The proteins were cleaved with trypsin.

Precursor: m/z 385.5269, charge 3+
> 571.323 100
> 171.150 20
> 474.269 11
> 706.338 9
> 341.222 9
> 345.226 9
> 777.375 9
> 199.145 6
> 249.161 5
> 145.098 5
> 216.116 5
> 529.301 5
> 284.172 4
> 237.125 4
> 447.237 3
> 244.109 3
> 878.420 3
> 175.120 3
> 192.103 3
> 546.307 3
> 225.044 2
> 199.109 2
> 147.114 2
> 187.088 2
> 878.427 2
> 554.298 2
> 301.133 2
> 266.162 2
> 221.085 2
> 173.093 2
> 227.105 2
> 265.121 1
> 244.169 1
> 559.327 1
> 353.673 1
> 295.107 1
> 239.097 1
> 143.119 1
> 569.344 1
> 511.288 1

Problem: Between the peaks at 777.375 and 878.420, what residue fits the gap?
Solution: Observed 101.045, residue mass 101.048, matched to threonine (T).

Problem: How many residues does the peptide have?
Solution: Number of residues: 9.

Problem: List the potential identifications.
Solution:
1. LYTAC[Carbamidomethyl]VYHK: 99%

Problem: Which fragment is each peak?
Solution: 147.114 [y1] | 249.161 [a2] | 266.162 [y2-H2O] | 284.172 [y2] | 353.673 [y5^2+] | 447.237 [y3] | 546.307 [y4] | 706.338 [y5] | 777.375 [y6] | 878.420 [y7]

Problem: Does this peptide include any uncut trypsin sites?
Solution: The peptide contains none.

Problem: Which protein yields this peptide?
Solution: Renin (REN, P00797), residues 120 to 128.